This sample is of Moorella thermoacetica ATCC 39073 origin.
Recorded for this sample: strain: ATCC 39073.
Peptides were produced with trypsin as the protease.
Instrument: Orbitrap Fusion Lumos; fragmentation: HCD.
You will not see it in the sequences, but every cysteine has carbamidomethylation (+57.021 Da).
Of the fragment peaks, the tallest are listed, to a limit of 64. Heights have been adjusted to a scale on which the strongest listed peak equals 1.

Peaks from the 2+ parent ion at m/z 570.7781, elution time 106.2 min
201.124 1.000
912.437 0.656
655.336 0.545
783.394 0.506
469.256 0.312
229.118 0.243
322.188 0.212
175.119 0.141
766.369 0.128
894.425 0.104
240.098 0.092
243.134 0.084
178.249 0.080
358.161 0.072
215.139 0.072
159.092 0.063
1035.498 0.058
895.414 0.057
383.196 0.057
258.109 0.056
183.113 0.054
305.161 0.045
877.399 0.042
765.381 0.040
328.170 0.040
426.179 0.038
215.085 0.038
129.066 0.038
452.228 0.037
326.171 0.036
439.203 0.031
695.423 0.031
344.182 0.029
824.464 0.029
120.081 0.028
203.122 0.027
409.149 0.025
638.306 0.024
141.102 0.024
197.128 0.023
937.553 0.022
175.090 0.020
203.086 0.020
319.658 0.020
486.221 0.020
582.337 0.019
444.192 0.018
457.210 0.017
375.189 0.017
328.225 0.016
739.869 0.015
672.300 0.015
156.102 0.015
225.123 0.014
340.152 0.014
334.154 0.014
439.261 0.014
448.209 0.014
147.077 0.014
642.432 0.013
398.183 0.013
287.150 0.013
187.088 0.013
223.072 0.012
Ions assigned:
ion	m/z
imm(F)	120.081
imm(W)	159.092
y1	175.119
a2	201.124
LE-CO internal	215.139
LE-H2O internal	225.123
b2	229.118
EQ-H2O internal	240.098
LE internal	243.134
EQ internal	258.109
y2-NH3	305.161
y4-NH3²⁺	319.658
y2	322.188
y4²⁺	328.170
WF internal	334.154
b3-H2O	340.152
b3	358.161
y6-NH3²⁺	448.209
y3-NH3	452.228
y3	469.256
b4	486.221
y4-NH3	638.306
y4	655.336
b5	672.300
y5-NH3	766.369
y5	783.394
y6-H2O	894.425
y6-NH3	895.414
y6	912.437
Sequence: DLEQWFFR
Estimated confidence: 99%
Alternatives: none found
Chemical formula: C55H73N13O14 | Precursor error: +1.4 ppm | Bond coverage: 6 of 7 | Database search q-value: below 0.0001
Another precursor seems to contribute: MALEILFFR (2+, m/z 570.32): b2 203.086, y4 582.337, y5 695.423, y6 824.464, y7 937.553